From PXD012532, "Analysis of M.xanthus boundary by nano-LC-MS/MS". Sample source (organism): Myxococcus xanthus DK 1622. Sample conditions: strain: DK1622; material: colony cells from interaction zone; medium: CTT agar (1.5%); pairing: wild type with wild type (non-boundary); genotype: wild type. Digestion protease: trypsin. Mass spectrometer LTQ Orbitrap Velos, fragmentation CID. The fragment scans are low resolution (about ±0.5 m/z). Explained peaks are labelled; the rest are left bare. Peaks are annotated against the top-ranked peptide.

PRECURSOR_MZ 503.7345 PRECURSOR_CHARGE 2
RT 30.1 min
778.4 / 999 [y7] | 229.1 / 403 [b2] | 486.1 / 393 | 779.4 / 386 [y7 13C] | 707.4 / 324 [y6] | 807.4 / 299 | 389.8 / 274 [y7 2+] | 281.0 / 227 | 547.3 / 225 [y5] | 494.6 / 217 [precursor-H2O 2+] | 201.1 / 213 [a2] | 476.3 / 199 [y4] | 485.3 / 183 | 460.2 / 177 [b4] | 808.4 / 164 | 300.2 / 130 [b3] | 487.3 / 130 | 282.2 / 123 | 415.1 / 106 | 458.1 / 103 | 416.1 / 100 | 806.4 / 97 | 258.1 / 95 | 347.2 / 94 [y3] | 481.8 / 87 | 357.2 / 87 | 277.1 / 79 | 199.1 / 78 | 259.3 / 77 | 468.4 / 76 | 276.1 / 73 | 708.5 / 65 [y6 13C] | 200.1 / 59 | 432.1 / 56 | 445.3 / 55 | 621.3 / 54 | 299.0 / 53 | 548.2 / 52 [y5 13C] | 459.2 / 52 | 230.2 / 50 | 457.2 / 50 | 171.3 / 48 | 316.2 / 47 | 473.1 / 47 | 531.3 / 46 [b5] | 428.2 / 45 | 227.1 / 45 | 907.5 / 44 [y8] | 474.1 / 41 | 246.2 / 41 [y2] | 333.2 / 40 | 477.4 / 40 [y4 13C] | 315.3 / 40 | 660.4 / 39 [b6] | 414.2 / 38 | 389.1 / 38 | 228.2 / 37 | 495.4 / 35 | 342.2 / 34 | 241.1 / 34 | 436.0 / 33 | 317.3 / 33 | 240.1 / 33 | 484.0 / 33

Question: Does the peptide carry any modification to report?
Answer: Yes, the peptide has carbamidomethylation on C4.

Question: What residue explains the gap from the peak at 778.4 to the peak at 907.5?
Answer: The spacing of 129.1 matches glutamate (E), whose residue mass is 129.0.

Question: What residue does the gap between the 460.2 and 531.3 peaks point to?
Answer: The gap equals 71.1 and corresponds to alanine (A), which has a residue mass of 71.0.

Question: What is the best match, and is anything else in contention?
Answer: {"VEAC(+57.02)AETAR": "99%"}

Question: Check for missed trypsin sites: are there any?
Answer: Zero.

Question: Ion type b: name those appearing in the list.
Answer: b2, b3, b4, b5 and b6.